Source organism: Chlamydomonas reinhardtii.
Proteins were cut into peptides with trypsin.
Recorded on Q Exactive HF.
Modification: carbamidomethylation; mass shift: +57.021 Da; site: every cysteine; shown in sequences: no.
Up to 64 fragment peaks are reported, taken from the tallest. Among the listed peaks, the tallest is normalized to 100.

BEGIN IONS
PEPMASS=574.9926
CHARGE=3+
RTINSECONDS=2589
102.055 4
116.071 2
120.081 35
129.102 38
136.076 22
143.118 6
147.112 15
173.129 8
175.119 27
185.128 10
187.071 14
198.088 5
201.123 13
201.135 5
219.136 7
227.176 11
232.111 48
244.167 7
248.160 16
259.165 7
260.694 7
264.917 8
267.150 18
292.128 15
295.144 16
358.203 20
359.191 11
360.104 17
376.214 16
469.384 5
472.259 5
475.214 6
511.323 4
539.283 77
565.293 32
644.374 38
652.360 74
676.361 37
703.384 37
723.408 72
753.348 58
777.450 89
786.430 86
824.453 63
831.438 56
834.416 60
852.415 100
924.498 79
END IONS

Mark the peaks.
y(1) +K (147.11), y(2) +T (248.16), y(3) +Q (376.21), y(4) +Y (539.28), y(5) +L (652.36), y(6) +A (723.41), y(7) +T (824.45), b(7)^2+ (358.20), b(8) +A (786.43), y(1)-H2O (129.10), y(2)-NH3^2+ (116.07), y(3)-NH3 (359.19), Imm-E (102.06), Imm-Y (136.08)

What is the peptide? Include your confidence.
#1 LKLESSGALTALYQTK, 99%

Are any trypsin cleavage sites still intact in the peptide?
Uncut after K2; total 1.

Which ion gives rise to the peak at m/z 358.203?
m/z 358.203 is assigned as b(7)^2+, that is, the first 7 residues (LKLESSG), charge 2+.